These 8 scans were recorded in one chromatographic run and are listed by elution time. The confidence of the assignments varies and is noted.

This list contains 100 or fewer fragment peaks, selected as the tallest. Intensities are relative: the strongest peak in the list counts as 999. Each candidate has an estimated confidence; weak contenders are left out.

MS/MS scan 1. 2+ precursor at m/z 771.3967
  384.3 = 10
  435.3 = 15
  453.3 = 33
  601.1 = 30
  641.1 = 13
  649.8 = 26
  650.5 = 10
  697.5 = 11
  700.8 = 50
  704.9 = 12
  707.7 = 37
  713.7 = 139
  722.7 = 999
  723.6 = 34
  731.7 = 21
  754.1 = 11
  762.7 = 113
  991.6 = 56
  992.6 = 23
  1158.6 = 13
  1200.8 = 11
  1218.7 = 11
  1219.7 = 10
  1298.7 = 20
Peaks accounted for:
384.3,b3
453.3,b4-98
601.1,b11-98^2+
722.7,p-98^2+
762.7,p-18^2+
991.6,y9
992.6,y9 isotope
1200.8,b11-98
1298.7,b11
Suggested sequence: RVKS[+79.9663]PEPVTSHPK
Certainty: fair
Other possibilities: RVKSPEPVTS[+79.9663]HPK, speculative; RVKSPEPVT[+79.9663]SHPK, speculative

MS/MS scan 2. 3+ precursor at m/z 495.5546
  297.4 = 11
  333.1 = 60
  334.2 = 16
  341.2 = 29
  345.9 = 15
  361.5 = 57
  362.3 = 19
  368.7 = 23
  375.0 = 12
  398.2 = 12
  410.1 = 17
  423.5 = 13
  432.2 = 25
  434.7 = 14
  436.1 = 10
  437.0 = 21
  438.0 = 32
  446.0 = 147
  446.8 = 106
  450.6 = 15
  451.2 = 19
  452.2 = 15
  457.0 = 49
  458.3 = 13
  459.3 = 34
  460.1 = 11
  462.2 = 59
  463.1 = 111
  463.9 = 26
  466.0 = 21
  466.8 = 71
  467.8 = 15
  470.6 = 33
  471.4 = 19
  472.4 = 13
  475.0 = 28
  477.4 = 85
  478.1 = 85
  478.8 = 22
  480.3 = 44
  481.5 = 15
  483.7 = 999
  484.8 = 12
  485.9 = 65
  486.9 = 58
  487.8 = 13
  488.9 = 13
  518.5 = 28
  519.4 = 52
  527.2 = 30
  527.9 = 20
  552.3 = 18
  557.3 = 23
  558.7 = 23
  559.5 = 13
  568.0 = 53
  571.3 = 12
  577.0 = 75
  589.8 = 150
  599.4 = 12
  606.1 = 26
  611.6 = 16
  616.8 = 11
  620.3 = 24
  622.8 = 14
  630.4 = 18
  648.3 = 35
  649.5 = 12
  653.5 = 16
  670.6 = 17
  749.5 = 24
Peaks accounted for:
333.1,y3
368.7,b6^2+
432.2,y4
463.1,p-98^3+
478.1,b9-98^2+
483.7,b8^2+
519.4,y5
620.3,b11^2+
648.3,y6
649.5,y6 isotope
749.5,y7
Suggested sequence: RNSNPS[+79.9663]TESVSAR
Certainty: tentative
Other possibilities: RNS[+79.9663]NPSTESVSAR, speculative

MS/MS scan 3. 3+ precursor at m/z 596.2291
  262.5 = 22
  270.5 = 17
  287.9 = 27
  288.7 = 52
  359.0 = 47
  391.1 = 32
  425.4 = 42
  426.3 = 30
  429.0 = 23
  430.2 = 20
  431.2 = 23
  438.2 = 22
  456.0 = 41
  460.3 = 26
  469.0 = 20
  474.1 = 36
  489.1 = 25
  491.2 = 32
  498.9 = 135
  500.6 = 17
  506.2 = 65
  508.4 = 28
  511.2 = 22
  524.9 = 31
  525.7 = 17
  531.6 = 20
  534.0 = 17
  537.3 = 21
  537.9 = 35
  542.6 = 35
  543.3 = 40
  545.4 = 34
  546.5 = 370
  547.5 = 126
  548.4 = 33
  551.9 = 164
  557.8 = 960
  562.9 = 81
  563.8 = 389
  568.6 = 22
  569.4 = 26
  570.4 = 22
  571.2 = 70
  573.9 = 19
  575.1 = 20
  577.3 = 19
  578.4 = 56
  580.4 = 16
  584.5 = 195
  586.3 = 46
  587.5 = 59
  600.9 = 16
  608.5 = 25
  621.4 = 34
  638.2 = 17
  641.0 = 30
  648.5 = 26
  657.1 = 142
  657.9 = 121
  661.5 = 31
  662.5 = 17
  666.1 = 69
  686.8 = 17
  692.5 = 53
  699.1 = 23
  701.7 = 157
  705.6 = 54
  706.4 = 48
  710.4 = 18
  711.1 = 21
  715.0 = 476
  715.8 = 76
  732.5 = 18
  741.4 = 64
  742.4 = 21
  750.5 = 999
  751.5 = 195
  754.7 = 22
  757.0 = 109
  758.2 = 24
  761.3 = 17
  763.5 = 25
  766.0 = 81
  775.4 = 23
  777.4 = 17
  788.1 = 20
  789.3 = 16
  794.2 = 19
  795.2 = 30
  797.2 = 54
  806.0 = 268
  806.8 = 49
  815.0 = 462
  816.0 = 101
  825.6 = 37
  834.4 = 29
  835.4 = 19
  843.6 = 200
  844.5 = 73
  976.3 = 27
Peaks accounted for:
391.1,y3
474.1,b5
506.2,y4
551.9,y10-98^2+
562.9,y15^3+
563.8,p-98^3+
621.4,y5
657.1,y11^2+
701.7,y13-98^2+
715.0,y12^2+
750.5,y13^2+
766.0,y14-98^2+
806.0,y14-18^2+
815.0,y14^2+
843.6,y15^2+
976.3,y8
Suggested sequence: TGEADLSHTSS[+79.9663]DDESR
Certainty: tentative
Other possibilities: TGEADLSHTS[+79.9663]SDDESR, speculative; TGEADLSHT[+79.9663]SSDDESR, speculative; TGEADLS[+79.9663]HTSSDDESR, speculative

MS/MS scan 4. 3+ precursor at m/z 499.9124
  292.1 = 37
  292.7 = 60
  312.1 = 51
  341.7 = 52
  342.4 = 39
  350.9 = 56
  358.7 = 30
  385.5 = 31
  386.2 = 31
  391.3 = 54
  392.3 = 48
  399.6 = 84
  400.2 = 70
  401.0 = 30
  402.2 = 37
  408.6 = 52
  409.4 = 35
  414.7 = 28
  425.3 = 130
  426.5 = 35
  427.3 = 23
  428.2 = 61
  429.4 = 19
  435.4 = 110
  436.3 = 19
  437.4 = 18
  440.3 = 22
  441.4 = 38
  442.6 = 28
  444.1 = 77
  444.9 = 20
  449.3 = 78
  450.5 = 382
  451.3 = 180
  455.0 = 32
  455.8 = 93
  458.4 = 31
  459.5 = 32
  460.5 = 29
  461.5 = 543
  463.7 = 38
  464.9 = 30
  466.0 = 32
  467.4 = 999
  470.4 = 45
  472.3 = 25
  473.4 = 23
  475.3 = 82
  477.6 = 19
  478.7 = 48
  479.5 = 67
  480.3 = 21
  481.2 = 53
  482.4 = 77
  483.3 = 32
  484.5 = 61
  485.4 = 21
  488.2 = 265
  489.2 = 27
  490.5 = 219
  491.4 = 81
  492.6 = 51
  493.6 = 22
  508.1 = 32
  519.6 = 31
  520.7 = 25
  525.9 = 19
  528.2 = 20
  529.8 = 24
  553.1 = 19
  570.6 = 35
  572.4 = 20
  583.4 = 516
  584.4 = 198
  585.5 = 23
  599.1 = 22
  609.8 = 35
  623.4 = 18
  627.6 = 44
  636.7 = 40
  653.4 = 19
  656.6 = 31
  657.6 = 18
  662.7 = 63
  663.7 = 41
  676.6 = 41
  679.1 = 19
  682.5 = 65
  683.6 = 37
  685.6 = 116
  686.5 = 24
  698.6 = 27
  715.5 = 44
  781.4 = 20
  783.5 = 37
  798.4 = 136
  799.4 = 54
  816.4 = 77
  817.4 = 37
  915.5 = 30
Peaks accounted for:
399.6,b7-18^2+
425.3,y3
426.5,y3 isotope
467.4,p-98^3+
488.2,b10-98^2+
583.4,y5
584.4,y5 isotope
682.5,y6
683.6,y6 isotope
685.6,y12^2+
783.5,y7
798.4,b7-18
799.4,b7-18 isotope
816.4,b7
915.5,b8
Suggested sequence: KGS[+79.9663]SFQTVSALHR
Certainty: tentative
Other possibilities: KGSS[+79.9663]FQTVSALHR, tentative

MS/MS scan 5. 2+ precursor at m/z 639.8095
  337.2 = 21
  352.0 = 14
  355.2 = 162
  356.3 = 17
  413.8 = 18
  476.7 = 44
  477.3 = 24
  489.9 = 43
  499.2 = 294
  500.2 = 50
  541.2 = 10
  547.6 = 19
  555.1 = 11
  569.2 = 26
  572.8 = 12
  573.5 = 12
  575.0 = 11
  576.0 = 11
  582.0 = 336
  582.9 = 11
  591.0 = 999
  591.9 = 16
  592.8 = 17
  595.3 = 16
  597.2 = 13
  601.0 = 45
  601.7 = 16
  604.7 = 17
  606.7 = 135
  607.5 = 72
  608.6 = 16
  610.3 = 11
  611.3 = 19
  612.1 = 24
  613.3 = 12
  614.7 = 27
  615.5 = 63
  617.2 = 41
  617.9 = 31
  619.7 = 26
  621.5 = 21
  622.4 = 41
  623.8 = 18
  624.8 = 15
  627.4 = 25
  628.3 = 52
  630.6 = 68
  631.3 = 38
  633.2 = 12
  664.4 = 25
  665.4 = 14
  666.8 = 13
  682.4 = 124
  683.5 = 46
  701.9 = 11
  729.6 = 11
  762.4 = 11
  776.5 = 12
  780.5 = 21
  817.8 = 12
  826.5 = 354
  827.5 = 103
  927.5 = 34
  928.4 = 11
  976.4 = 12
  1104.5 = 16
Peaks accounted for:
355.2,b4-98
356.3,b4-98 isotope
499.2,y4
500.2,y4 isotope
591.0,p-98^2+
628.3,y5
682.4,b7-98
683.5,b7-98 isotope
826.5,y7
827.5,y7 isotope
927.5,y8
928.4,y8 isotope
Suggested sequence: ALS[+79.9663]TPTEPVQR
Certainty: firm
Other possibilities: none
PTMs: phosphorylation on S3 | Chemical formula: C51H88N15O21P | Intensity explained: 58% | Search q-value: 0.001

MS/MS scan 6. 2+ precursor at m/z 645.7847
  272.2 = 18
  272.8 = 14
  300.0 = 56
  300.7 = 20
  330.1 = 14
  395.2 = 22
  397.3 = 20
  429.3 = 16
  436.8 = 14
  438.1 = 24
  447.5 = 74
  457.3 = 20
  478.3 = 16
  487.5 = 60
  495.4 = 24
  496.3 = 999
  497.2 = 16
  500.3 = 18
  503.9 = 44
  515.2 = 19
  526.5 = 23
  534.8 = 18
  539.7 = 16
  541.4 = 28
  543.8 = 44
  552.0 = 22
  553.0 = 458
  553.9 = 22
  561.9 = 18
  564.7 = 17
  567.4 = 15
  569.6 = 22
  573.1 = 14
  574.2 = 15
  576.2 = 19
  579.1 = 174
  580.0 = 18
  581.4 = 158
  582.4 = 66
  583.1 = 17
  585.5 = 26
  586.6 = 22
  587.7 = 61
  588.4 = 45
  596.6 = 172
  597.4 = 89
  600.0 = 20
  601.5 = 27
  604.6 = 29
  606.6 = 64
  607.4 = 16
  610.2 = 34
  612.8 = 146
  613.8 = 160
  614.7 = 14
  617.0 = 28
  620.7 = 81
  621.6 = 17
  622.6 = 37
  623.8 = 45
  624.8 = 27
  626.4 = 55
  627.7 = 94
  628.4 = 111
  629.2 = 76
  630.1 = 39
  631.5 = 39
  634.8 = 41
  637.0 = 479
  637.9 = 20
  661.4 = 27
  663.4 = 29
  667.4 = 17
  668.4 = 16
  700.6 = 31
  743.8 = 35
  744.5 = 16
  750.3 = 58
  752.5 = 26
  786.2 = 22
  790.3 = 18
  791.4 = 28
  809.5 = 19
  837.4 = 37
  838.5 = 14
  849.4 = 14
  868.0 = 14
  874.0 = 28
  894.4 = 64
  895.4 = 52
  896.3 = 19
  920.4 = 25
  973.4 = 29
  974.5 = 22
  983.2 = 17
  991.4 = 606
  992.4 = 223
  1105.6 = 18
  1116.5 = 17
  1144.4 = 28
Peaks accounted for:
395.2,y3
397.3,b4
478.3,y4-98
496.3,y9^2+
541.4,b6
553.0,y10^2+
596.6,p-98^2+
628.4,b7
637.0,p-18^2+
663.4,y5
750.3,y6
837.4,y7
838.5,y7 isotope
894.4,y8
973.4,y9-18
974.5,y9-18 isotope
991.4,y9
992.4,y9 isotope
1144.4,b11
Suggested sequence: ADLPGSSST[+79.9663]FTK
Certainty: good
Other possibilities: none
PTMs: phosphorylation on T9 | Chemical formula: C52H84N13O23P | Intensity explained: 54%

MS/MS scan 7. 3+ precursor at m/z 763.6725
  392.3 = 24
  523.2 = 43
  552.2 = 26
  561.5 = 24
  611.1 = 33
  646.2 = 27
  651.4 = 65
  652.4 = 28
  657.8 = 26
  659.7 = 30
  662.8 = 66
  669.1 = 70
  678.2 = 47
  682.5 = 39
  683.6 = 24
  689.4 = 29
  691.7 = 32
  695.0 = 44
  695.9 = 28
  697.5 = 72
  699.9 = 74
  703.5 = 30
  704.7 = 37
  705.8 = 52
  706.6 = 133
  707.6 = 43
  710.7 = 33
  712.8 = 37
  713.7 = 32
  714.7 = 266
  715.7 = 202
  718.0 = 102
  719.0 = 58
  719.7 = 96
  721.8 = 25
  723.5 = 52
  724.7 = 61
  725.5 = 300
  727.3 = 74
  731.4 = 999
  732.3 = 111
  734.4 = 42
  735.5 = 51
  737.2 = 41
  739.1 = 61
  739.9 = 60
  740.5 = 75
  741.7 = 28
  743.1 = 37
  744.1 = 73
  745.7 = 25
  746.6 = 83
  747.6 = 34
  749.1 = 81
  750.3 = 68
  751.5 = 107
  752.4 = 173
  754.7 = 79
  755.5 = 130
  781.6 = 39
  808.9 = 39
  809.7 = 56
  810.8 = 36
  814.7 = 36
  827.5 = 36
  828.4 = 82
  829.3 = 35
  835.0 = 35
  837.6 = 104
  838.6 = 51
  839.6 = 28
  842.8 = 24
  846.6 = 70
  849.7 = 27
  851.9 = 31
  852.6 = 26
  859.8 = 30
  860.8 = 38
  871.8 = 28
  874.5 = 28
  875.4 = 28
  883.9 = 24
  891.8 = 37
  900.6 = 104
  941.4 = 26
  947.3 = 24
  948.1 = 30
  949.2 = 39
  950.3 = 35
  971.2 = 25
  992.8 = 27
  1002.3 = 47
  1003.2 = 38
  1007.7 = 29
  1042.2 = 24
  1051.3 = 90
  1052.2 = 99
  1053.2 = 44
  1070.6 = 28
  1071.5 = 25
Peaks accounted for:
392.3,y4
523.2,y5
718.0,b14-18^2+
731.4,p-98^3+
750.3,y7
751.5,y15-98^2+
827.5,b8
837.6,y8
838.6,y8 isotope
900.6,y17^2+ or b18-98^2+
1051.3,y20^2+
1070.6,b11
Suggested sequence: TSSDVSLHGSVS[+79.9663]SQSVQMSASK
Certainty: tentative
Other possibilities: TSSDVSLHGSVSS[+79.9663]QSVQMSASK, speculative

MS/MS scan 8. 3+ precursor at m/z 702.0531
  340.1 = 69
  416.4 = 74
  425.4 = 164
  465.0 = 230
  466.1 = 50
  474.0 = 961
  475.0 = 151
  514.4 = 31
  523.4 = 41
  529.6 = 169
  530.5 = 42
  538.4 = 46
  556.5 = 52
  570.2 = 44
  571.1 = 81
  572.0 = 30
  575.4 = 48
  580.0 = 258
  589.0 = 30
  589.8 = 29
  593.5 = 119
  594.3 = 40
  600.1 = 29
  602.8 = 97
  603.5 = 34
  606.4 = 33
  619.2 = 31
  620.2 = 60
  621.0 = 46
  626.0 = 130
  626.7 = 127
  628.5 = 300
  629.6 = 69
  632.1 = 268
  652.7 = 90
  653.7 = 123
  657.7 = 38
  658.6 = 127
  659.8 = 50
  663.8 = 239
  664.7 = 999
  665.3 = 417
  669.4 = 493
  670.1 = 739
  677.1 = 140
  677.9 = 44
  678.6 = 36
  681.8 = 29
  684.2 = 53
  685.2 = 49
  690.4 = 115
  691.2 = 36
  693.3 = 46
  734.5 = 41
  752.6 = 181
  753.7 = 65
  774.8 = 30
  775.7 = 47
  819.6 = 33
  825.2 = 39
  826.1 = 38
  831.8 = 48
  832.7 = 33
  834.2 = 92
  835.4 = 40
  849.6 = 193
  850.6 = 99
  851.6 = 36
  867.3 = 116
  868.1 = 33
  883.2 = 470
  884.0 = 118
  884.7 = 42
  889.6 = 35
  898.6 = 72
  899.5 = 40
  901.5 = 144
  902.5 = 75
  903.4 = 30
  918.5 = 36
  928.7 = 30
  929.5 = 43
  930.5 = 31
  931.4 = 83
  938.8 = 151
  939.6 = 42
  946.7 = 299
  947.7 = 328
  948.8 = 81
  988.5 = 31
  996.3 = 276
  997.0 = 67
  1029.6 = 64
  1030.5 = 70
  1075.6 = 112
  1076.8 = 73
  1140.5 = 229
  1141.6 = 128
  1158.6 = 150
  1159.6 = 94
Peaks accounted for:
425.4,y8^2+ or y4-18
474.0,y9^2+
556.5,y5
571.1,b10-18^2+
580.0,b10^2+
593.5,y11-18^2+ or b6-98
602.8,y11^2+
628.5,b11^2+
653.7,b18^3+
664.7,y18^3+
669.4,p-98^3+
677.1,b12^2+
690.4,b7-98
752.6,y7
753.7,y7 isotope
834.2,y16-98^2+
849.6,y8
850.6,y8 isotope
867.3,b16^2+
883.2,y16^2+
898.6,y17-98^2+
901.5,b8
902.5,b8 isotope
931.4,b17^2+
946.7,y9
947.7,y17^2+
996.3,y18^2+
1029.6,b9
1075.6,y10
1076.8,y10 isotope
1158.6,b10
1159.6,b10 isotope
Suggested sequence: IPEPSS[+79.9663]PIKEPPPVLAKPK
Certainty: tentative
Other possibilities: IPEPS[+79.9663]SPIKEPPPVLAKPK, tentative

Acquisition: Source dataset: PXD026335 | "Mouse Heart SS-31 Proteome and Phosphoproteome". Organism of origin: Mus musculus. The proteins had been digested by trypsin. Frag. method: CID. The fragment scans are low resolution (about ±0.5 m/z).